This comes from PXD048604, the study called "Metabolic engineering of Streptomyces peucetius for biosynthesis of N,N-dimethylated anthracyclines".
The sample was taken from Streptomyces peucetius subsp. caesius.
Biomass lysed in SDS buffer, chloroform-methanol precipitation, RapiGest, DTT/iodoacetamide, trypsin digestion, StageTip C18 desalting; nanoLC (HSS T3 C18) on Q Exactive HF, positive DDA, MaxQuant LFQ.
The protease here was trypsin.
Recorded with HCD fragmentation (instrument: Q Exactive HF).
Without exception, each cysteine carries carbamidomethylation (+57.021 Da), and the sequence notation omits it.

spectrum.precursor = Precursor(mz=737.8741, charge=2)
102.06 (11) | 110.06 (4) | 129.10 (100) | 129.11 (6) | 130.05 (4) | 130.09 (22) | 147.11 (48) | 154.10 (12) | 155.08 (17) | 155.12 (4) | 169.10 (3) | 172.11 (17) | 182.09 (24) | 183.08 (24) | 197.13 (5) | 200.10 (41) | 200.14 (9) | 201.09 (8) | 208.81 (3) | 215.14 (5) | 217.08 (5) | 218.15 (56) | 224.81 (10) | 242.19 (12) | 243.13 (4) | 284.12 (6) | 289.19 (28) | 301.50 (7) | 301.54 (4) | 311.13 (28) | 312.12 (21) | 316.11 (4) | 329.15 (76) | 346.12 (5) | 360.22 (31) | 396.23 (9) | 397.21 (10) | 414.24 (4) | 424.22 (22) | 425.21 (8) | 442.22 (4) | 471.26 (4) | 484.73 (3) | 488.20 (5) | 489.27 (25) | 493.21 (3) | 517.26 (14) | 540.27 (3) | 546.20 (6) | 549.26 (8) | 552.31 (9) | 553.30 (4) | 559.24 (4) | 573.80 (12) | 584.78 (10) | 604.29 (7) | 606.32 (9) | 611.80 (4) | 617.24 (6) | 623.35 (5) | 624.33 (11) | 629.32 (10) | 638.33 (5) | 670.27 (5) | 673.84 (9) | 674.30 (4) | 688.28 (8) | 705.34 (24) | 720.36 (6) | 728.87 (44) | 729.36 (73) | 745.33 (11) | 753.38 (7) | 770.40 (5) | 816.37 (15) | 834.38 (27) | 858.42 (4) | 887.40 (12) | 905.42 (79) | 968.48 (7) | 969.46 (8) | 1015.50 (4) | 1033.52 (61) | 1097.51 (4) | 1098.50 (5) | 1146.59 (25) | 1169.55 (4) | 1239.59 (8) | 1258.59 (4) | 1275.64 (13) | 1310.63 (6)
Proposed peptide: QAEIKAETDEAAAK
Est. probability: 99%
Modifications: none
Elemental formula: C61H103N17O25
Monoisotopic mass: 1473.7311 Da
Explained intensity: 86%
Measured neutral mass: 1473.734 Da
Order not shown by the fragments: none
Labelled peaks:
* 147.11 = y1
* 218.15 = y2
* 289.19 = y3
* 360.22 = y4
* 489.27 = y5
* 604.29 = y6
* 705.34 = y7
* 834.38 = y8
* 905.42 = y9
* 1033.52 = y10
* 517.26 = y10++
* 1146.59 = y11
* 573.80 = y11++
* 1275.64 = y12
* 673.84 = y13++
* 200.10 = b2
* 329.15 = b3
* 442.22 = b4
* 770.40 = b7
* 129.10 = y1-H2O
* 130.09 = y1-NH3
* 200.14 = y2-H2O
* 471.26 = y5-H2O
* 816.37 = y8-H2O
* 887.40 = y9-H2O
* 1015.50 = y10-H2O
* 629.32 = y12-H2O++
* 182.09 = b2-H2O
* 183.08 = b2-NH3
* 311.13 = b3-H2O
* 312.12 = b3-NH3
* 424.22 = b4-H2O
* 425.21 = b4-NH3
* 552.31 = b5-H2O
* 553.30 = b5-NH3
* 623.35 = b6-H2O
* 624.33 = b6-NH3
* 753.38 = b7-NH3
* 968.48 = b9-H2O
* 969.46 = b9-NH3
* 484.73 = b9-H2O++
* 1097.51 = b10-H2O
* 1098.50 = b10-NH3
* 549.26 = b10-H2O++
* 584.78 = b11-H2O++
* 1239.59 = b12-H2O
* 1310.63 = b13-H2O
* 172.11 = a2
* 414.24 = a4
* 728.87 = parent-H2O++
* 729.36 = parent-NH3++
* 201.09 = int AE
* 215.14 = int EI-CO
* 217.08 = int TD
* 242.19 = int IK
* 243.13 = int EI
* 316.11 = int DEA
* 346.12 = int ETD
* 102.06 = E immonium